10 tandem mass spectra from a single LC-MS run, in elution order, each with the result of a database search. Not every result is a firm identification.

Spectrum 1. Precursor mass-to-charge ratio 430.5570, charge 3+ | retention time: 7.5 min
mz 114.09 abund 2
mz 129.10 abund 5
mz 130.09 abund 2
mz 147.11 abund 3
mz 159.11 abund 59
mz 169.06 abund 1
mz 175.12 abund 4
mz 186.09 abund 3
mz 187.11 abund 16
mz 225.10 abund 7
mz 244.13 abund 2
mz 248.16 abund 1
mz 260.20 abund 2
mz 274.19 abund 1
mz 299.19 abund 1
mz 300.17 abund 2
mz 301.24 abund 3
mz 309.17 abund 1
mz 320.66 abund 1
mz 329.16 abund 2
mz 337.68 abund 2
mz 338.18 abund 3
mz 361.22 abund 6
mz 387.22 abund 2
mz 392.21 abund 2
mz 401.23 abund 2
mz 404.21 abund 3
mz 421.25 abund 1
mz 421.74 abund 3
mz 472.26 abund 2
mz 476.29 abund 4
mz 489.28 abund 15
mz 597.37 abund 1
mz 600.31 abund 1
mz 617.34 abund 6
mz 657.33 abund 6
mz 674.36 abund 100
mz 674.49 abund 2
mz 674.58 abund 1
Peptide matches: unknown

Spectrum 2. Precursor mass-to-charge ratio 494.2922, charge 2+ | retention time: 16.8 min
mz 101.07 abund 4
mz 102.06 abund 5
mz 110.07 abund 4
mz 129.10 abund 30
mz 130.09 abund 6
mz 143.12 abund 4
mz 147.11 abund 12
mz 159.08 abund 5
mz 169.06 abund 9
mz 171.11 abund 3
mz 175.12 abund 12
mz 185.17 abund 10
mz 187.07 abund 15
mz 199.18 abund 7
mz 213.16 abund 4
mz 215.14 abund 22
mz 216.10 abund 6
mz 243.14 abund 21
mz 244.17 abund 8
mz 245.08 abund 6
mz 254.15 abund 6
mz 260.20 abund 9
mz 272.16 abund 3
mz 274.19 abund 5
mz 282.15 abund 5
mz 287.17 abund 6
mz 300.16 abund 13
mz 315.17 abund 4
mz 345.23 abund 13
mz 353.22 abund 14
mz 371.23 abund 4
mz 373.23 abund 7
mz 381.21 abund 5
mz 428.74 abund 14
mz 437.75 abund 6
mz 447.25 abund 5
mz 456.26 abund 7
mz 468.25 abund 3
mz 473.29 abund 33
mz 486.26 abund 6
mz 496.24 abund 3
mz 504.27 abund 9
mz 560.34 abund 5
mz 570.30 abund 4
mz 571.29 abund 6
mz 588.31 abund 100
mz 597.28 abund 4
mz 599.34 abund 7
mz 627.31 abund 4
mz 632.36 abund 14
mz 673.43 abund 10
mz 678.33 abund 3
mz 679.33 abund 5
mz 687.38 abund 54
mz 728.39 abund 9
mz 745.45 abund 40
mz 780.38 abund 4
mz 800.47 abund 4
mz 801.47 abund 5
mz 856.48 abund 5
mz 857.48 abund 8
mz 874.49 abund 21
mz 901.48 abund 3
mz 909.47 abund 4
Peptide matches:
  IEIKDELK (very high, 98%)
Intensity explained: 36% | Bond coverage: 7 of 7
Ions assigned:
imm(E)	102.06
y1-H2O	129.10
y1-NH3	130.09
y1	147.11
a2	215.14
b2	243.14
y2	260.20
y3-H2O	371.23
y6²⁺	373.23
y7-H2O²⁺	428.74
y7²⁺	437.75
y4-H2O	486.26
y4	504.27
b5	599.34
y5	632.36
b6	728.39
y6	745.45
y7-H2O	856.48
y7	874.49
Further peaks fit a co-eluting peptide: EGLVDQAVR, charge 2, m/z 493.77; its peaks: y1 175.12, b2 187.07, y2 274.19, b3 300.16, y3 345.23, y4 473.29, y5 588.31, y6 687.38, y7 800.47

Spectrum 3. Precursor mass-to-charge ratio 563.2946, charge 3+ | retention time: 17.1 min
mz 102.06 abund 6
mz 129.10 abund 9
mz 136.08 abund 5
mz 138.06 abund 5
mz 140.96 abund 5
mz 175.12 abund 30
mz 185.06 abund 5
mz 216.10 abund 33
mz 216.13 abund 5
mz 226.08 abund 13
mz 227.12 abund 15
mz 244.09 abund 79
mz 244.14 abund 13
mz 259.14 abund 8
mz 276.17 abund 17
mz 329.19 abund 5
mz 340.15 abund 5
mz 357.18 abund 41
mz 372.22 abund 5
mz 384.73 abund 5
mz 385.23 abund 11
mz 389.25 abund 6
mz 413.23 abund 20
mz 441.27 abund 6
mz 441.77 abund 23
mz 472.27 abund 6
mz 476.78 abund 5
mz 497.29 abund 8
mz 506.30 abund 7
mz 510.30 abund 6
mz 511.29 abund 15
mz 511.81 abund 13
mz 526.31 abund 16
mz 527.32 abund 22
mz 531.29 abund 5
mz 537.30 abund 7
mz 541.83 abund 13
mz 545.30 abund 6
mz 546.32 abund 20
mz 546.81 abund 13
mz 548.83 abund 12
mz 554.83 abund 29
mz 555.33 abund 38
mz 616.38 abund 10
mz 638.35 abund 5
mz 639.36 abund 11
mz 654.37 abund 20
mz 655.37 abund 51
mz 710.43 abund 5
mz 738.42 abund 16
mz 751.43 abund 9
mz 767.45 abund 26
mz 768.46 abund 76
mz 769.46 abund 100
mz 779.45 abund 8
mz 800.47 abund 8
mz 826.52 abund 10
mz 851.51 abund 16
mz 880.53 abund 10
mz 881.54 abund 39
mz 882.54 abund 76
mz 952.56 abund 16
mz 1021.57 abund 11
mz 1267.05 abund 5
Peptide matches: not identified
A peptide near this m/z would explain some peaks: SRGPIQVLTR, charge 2, m/z 563.84; its peaks: y1 175.12, b2 244.14, y2 276.17, y3 389.25, y5 616.38, b6 639.36, b7 738.42, y7 826.52, b8 851.51, b9 952.56

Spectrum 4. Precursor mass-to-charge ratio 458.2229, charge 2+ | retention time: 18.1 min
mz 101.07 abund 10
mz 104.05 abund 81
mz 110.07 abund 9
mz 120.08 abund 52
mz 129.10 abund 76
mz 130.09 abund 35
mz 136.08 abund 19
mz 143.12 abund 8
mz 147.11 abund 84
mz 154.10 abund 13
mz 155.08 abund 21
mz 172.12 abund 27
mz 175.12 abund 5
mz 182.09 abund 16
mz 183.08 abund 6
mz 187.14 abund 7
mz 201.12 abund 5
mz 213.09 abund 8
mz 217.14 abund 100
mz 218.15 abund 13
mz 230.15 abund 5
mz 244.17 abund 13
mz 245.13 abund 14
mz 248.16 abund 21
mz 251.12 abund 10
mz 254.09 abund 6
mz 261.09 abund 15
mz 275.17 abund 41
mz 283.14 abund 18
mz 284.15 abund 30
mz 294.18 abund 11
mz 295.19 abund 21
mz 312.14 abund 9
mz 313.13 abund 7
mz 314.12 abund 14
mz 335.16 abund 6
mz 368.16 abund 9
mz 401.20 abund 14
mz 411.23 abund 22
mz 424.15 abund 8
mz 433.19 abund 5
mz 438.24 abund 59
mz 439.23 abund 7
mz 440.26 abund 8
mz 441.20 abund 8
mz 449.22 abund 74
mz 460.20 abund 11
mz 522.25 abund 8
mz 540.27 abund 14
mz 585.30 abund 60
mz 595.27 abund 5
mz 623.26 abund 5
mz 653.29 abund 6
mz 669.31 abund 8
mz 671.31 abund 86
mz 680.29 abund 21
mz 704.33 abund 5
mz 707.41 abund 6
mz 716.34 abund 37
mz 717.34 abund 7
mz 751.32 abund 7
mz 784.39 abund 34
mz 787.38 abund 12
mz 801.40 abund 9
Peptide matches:
  MIMEYTK (very high, 99%)
Intensity explained: 51% | Bond coverage: 6 of 6
Ions assigned:
imm(M)	104.05
y1-H2O	129.10
y1-NH3	130.09
imm(Y)	136.08
y1	147.11
a2	217.14
y2-H2O	230.15
b2	245.13
y2	248.16
internal-ME	261.09
y3	411.23
internal-MEY	424.15
precursor-H2O²⁺	449.22
y4-H2O	522.25
y4	540.27
y5	671.31
b6-H2O	751.32
y6	784.39

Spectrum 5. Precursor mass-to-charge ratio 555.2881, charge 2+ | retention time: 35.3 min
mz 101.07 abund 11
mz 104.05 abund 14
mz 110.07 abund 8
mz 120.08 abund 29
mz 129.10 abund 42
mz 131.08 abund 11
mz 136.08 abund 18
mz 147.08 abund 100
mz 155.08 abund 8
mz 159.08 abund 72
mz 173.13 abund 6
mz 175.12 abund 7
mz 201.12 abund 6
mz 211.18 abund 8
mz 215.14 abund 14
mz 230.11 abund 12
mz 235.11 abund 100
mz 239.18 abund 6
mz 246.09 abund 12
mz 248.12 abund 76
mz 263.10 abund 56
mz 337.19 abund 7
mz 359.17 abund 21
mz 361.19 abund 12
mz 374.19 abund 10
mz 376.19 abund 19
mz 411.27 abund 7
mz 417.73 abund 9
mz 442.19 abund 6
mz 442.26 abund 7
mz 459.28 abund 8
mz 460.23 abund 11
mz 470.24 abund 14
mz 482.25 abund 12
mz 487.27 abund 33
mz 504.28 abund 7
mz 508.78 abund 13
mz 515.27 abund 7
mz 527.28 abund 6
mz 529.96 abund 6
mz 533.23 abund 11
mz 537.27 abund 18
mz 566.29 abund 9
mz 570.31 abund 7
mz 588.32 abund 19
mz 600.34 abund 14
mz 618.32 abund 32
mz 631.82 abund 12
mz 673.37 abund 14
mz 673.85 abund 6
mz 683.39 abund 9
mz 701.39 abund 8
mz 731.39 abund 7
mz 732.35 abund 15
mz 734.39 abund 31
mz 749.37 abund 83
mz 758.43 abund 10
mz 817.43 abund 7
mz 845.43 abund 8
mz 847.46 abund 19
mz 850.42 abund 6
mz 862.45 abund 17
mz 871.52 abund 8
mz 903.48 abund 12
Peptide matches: no peptide assigned

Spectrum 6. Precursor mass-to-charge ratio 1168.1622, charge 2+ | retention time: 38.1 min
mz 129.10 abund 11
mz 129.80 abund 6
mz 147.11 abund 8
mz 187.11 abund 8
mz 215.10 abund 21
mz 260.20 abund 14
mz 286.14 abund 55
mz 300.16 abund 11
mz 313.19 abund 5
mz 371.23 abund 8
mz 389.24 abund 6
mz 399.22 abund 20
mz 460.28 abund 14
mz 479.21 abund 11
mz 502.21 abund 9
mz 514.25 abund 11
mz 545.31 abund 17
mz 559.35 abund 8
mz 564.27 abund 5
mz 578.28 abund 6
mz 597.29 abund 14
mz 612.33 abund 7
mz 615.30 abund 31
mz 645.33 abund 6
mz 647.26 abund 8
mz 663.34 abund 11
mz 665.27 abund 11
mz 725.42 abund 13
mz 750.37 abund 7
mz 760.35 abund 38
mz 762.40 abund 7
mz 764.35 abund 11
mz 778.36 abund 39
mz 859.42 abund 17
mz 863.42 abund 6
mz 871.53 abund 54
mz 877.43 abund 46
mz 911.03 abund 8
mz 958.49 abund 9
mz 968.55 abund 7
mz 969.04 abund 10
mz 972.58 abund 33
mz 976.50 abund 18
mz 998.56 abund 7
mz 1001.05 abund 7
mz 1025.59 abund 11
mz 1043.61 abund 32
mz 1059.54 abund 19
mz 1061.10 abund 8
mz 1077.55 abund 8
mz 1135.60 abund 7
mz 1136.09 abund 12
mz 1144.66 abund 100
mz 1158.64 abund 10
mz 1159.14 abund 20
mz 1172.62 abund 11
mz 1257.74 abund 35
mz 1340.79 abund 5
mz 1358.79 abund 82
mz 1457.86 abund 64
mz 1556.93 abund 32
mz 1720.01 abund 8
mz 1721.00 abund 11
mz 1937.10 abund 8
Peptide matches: unknown
A peptide near this m/z would explain some peaks: DVAIDTYVVTITATPSKVAELK, charge 2, m/z 1167.65; its peaks: y1 147.11, b2 215.10, y2 260.20, b3 286.14, y3 389.24, b4 399.22, y4 460.28, b5 514.25, y5 559.35, b6 615.30, b7 778.36, y8 871.53, b8 877.43, y9 972.58, b9 976.50, y10 1043.61, b10 1077.55, y11 1144.66, y12 1257.74, y13 1358.79, y14 1457.86, y15 1556.93

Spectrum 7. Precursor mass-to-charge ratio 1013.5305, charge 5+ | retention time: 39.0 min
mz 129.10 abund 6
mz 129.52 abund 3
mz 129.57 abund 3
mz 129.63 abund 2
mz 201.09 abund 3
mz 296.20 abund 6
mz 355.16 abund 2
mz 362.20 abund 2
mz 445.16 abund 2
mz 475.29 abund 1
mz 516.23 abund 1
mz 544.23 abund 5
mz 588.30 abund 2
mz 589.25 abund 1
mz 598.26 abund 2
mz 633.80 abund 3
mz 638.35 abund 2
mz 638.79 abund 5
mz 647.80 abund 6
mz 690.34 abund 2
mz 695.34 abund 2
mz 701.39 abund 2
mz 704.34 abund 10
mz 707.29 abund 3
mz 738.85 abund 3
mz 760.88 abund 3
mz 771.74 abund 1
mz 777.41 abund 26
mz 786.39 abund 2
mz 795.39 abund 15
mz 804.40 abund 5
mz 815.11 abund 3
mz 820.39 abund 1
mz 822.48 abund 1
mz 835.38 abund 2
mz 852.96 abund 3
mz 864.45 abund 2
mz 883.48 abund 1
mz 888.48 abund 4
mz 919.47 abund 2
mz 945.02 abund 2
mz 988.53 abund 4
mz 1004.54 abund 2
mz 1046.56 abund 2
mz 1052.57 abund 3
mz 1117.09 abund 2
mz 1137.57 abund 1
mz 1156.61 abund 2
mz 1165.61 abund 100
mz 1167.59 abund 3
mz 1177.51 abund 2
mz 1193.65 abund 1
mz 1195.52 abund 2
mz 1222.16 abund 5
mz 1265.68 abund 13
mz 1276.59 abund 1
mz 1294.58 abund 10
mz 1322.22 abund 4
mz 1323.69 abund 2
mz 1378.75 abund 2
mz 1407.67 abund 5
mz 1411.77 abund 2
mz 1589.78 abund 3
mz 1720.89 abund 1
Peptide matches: none found
A peptide near this m/z would explain some peaks: AEEDVYKTGDSVLISIPEQSIAGHVAFGEGKLAYITGGK, charge 4, m/z 1013.28; its peaks: b2 201.09, y4 362.20, b4 445.16, y5 475.29, b5 544.23, y6 638.35, b6 707.29, y8 822.48, b7 835.38, y12 1193.65, b11 1195.52, b12 1294.58, b13 1407.67

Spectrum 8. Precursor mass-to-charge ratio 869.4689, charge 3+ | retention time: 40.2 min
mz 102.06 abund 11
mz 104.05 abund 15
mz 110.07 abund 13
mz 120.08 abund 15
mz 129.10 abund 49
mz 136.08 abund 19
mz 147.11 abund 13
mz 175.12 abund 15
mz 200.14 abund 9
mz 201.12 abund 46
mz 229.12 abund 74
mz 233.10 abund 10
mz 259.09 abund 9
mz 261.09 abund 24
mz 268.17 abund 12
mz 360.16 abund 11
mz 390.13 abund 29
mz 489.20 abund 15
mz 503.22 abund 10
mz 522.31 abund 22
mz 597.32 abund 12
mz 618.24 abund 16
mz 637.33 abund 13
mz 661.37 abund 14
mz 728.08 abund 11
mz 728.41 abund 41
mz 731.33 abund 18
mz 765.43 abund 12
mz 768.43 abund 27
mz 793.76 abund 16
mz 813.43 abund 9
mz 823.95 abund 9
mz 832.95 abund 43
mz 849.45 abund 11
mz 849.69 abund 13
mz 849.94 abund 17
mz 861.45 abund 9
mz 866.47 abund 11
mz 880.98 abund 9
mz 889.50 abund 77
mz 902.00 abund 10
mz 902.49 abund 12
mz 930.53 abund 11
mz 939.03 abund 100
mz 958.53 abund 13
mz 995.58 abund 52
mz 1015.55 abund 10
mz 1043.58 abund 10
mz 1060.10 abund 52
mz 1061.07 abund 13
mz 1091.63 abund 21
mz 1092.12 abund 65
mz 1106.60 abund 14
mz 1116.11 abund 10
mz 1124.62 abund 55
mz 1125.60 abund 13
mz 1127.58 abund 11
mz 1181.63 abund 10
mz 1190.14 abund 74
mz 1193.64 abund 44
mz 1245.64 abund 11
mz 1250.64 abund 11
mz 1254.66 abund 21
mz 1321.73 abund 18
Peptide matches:
  VEMEEIVIETLKANELKDAYIR (high, 90%)
Intensity explained: 24% | Bond coverage: 9 of 21
Ions assigned:
imm(E)	102.06
imm(M)	104.05
imm(Y)	136.08
y1	175.12
a2	201.12
b2	229.12
b3	360.16
internal-EME	390.13
b4	489.20
internal-MEEI	503.22
y4	522.31
b5	618.24
y5	637.33
b6	731.33
y6	765.43
y14-NH3²⁺	823.95
y21-NH3²⁺	1245.64

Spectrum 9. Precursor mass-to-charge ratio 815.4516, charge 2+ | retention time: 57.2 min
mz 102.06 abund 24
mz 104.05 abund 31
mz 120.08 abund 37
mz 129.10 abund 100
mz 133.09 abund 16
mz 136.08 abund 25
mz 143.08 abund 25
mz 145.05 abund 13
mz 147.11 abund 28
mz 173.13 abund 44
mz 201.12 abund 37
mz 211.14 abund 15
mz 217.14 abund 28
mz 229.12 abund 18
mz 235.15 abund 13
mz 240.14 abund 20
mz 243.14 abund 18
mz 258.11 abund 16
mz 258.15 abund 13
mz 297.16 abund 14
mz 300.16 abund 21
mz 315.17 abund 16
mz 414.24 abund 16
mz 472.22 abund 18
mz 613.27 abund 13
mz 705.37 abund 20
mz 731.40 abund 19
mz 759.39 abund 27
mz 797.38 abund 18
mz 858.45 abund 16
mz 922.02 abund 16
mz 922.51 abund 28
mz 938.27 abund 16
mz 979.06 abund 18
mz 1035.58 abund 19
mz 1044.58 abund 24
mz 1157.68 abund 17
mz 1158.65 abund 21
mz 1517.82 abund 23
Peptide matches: unidentified

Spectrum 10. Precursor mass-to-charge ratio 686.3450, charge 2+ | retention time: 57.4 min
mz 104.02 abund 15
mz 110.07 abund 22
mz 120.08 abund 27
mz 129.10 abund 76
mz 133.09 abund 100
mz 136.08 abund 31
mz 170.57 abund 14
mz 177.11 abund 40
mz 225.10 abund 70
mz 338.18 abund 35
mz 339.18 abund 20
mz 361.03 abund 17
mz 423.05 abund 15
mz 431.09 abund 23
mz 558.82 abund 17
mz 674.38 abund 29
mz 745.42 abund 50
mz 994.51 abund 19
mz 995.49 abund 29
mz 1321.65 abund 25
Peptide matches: none found

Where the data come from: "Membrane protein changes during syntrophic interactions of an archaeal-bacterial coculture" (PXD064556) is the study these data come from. The study covers Nitratidesulfovibrio vulgaris str. Hildenborough and Methanococcus maripaludis S2. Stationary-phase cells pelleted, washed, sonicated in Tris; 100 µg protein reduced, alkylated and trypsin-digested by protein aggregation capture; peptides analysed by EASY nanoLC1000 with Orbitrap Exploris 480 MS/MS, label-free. Experimental condition: treatment: monoculture; material: whole cells; medium: CCMA medium, anaerobic, 37 °C; time: stationary phase. Digestion of the proteins employed trypsin. Peptides were fragmented with HCD and the spectra were recorded on Orbitrap Exploris 480.